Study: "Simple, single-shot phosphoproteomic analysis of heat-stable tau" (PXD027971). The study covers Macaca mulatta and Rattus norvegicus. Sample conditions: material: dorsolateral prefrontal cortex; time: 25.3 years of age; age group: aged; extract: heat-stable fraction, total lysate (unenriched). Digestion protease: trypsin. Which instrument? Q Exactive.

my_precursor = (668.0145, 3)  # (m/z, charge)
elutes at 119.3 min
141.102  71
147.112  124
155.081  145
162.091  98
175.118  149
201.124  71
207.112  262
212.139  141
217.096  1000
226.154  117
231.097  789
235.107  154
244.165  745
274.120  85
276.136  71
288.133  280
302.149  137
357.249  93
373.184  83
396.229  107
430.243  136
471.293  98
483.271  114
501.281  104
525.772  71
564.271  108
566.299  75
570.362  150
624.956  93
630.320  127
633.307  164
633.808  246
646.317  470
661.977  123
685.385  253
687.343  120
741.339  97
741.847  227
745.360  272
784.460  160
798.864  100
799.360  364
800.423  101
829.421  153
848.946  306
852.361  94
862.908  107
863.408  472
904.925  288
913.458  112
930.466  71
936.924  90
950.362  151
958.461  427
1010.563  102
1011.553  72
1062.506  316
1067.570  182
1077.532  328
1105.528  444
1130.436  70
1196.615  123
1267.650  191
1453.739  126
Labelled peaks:
- 147.112: y1+
- 207.112: a2+
- 217.096: b2-H2O+
- 226.154: y2-H2O+
- 235.107: b2+
- 244.165: y2+
- 288.133: b3-H2O+
- 302.149: int. PGF
- 357.249: y3+
- 373.184: int. APGF
- 430.243: int. PGFK
- 471.293: y4+
- 501.281: int. PGFKA
- 525.772: y10-NH3++
- 566.299: y16+++
- 570.362: y5+
- 630.320: int. PGFKAE
- 685.385: y6+
- 784.460: y7+
- 800.423: y15++
- 848.946: y16++
- 1010.563: y9+
- 1067.570: y10+
- 1196.615: y11+
- 1267.650: y12+
Proposed peptide: FSAPGFKAEGPEVDVNLPK
Estimated probability: 0.99
Could also be: none
Formula: C92H140N22O28; Precursor error: +0.5 ppm; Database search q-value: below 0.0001; Residues whose order the peaks leave open: F1-S2, G5-K7, P11-E12